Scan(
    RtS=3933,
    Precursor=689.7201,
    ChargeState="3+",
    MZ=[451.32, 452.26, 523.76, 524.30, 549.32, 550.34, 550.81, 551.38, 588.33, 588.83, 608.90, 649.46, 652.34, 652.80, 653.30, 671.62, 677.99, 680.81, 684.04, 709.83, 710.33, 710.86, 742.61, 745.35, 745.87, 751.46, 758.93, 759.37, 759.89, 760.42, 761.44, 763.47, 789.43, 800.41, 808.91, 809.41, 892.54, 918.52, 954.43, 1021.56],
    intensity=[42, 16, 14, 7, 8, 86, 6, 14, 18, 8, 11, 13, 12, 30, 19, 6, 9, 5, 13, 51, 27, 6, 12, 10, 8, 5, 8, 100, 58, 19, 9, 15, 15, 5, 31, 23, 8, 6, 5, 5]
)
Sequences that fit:
1) (tmtpro)-SFLHEQEENVVK(tmtpro) | confident
Mods: a TMTpro tag on the N-terminus and a TMTpro tag on K12; Mass error: +4.4 ppm; Matched intensity: 62%; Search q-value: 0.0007; Measured neutral mass: 2066.138 Da
Ion assignments:
| m/z | ion |
|---|---|
| 451.32 | y1 |
| 550.34 | y2 |
| 649.46 | y3 |
| 763.47 | y4 |
| 892.54 | y5 |
| 1021.56 | y6 |
| 652.34 | b3 |
| 789.43 | b4 |
| 918.52 | b5 |
| 523.76 | b6++ |
| 588.33 | b7++ |
| 652.80 | b8++ |
| 709.83 | b9++ |
| 759.37 | b10++ |
| 808.91 | b11++ |
| 684.04 | prec-H2O+++ |
| 452.26 | y1 13C |

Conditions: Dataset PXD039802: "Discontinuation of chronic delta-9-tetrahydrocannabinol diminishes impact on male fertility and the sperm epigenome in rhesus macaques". The sample comes from Macaca mulatta. Sample details: run type: fraction series; material: seminal fluid; mixed conditions: pre-THC, moderate THC, heavy THC and post-discontinuation samples plus pooled reference. Enzymatic digestion was performed using trypsin. Acquisition instrument: Orbitrap Fusion. Expect fragment mass errors of up to 0.5 m/z.